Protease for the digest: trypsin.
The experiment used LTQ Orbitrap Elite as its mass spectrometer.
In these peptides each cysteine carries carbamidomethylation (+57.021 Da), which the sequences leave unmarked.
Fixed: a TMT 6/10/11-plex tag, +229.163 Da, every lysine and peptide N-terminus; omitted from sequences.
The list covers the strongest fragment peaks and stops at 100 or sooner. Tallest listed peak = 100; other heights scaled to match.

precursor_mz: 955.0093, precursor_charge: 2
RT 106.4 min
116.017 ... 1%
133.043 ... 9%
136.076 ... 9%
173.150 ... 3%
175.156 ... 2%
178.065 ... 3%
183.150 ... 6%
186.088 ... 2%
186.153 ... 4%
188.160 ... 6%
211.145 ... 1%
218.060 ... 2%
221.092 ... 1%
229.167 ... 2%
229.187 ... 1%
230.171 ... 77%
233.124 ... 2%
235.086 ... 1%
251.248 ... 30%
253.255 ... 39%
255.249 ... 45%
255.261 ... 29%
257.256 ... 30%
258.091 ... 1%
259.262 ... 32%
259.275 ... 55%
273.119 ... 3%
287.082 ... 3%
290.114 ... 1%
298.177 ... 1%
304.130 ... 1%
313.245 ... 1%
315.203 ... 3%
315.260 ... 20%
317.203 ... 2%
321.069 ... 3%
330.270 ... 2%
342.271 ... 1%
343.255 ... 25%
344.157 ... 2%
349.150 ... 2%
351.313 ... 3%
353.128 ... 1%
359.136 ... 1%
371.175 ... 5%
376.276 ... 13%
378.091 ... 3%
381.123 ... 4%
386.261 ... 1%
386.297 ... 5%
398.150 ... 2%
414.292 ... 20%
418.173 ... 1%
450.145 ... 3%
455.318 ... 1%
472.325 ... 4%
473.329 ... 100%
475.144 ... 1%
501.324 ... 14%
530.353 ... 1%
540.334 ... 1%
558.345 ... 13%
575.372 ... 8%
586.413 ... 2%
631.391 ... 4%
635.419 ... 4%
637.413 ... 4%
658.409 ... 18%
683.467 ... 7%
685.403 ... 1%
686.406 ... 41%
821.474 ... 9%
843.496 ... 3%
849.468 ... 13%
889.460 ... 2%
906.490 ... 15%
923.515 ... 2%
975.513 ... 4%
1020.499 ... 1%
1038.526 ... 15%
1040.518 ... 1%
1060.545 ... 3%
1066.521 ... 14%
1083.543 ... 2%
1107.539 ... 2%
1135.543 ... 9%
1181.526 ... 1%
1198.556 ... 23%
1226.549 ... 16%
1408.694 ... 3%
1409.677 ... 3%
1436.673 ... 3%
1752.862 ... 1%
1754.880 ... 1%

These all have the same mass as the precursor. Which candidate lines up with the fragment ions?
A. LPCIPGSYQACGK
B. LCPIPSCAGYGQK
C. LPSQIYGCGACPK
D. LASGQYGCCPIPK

D. In terms of matched b and y ions, the counts are 2 for A, 2 for B, 4 for C and 16 for D.

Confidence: confident
Peak labels: 473.329 = y2+, 230.171 = intact tag, 686.406 = b5+, 343.255 = b1+, 1198.556 = a9+, 414.292 = b2+, 315.260 = a1+, 658.409 = a5+, 1226.549 = b9+, 1038.526 = a8+, 906.490 = b7+, 501.324 = b3+, 1066.521 = b8+, 558.345 = b4+, 849.468 = b6+, 376.276 = y1+, 136.076 = imm Y, 821.474 = a6+, 133.043 = imm C(cam), 683.467 = y4+, 386.297 = a2+, 371.175 = internal CPI, 381.123 = internal YGC, 1060.545 = y7+, 273.119 = internal SGQ, 378.091 = internal GCC, 1408.694 = y10+, 843.496 = y5+, 889.460 = b7-NH3+, 586.413 = y3+, 349.150 = internal GQY, 344.157 = internal ASGQ, 530.353 = a4+, 455.318 = y2-H2O+, 540.334 = b4-H2O+, 475.144 = internal GCCP